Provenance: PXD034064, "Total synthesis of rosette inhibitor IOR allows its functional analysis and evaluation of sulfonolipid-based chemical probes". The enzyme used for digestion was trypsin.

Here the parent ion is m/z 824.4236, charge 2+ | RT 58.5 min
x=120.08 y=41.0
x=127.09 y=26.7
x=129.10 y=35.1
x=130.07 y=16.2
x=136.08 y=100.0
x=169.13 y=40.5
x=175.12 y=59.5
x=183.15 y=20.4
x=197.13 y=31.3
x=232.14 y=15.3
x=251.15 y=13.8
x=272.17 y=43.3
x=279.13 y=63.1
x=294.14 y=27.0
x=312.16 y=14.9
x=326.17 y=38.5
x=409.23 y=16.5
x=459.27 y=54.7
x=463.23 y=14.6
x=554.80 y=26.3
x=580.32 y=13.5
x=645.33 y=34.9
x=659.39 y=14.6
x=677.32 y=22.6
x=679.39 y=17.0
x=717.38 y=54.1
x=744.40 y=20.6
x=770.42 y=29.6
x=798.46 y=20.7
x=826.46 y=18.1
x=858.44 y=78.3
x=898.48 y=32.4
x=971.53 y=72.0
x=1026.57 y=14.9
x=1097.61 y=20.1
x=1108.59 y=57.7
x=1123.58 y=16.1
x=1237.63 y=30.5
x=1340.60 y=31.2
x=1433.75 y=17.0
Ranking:
  [Acetyl]-ATPVEHLNVADQVGR [99%]
Modified residues: acetylation on the N-terminus | Calculated monoisotopic mass: 1646.8376 Da | Matched intensity: 55% | Backbone bonds with an ion: 11 of 14 | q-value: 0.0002 | Protein match: NTF2 domain-containing protein (PTSG_08638, F2UK91) | Species: Salpingoeca rosetta | Order not fixed by the main ion series: A1-T2, A10-D11, Q12-V13
Labelled peaks: 175.12 = y1, 232.14 = y2, 459.27 = y4, 645.33 = y6, 744.40 = y7, 858.44 = y8, 971.53 = y9, 1108.59 = y10, 554.80 = y10 2+, 1237.63 = y11, 1433.75 = y13, 717.38 = y13 2+, 312.16 = b3, 677.32 = b6, 294.14 = b3-H2O, 169.13 = internal PV-CO, 197.13 = internal PV, 251.15 = internal HL, 326.17 = internal PVE, 463.23 = internal PVEH